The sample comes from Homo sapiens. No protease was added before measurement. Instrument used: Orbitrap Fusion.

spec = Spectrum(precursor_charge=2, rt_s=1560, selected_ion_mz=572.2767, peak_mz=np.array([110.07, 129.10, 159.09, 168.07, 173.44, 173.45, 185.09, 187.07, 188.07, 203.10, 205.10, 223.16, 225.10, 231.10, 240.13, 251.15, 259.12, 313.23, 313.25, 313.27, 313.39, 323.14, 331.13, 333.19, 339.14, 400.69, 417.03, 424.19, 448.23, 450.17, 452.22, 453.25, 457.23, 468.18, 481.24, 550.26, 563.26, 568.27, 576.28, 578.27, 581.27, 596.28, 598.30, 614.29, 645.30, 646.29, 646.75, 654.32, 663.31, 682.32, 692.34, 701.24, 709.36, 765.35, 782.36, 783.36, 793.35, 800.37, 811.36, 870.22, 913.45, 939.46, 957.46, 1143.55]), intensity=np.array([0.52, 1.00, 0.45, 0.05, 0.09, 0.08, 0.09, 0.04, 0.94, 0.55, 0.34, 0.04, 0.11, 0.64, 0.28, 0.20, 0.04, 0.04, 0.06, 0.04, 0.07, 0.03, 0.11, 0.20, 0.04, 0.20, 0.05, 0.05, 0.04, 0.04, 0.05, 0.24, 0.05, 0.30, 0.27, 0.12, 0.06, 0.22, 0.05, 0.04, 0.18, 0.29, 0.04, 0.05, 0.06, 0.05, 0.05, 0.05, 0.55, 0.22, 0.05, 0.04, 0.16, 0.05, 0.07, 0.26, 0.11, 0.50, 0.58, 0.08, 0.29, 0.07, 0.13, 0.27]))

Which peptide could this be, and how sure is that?
TELHSNEKW
P(correct): 0.99

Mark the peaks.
{"y1": 205.10, "y2": 333.19, "y4": 576.28, "y5": 663.31, "y6": 800.37, "y6++": 400.69, "y7": 913.45, "y7++": 457.23, "b2": 231.10, "b4": 481.24, "b5": 568.27, "b6": 682.32, "b7": 811.36, "b8": 939.46, "y5-H2O": 645.30, "y6-H2O": 782.36, "y7-H2O++": 448.23, "b5-H2O": 550.26, "b7-H2O": 793.35, "a2": 203.10, "a4": 453.25, "a6": 654.32, "a7": 783.36, "p": 1143.55, "internal-LH-CO": 223.16, "internal-HS": 225.10, "internal-LH": 251.15, "internal-SNE": 331.13, "internal-HSN": 339.14, "internal-LHSN": 452.22, "internal-HSNE": 468.18, "Imm-H": 110.07, "Imm-W": 159.09}

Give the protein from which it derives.
1-phosphatidylinositol 4,5-bisphosphate phosphodiesterase gamma-1 (PLCG1, P19174), residues 542 to 550.

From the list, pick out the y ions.
y1, y2, y4, y5, y6 and y7.

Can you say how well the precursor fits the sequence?
A theoretical m/z of 572.2751 puts the error at +2.8 ppm.

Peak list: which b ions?
b2, b4, b5, b6, b7 and b8.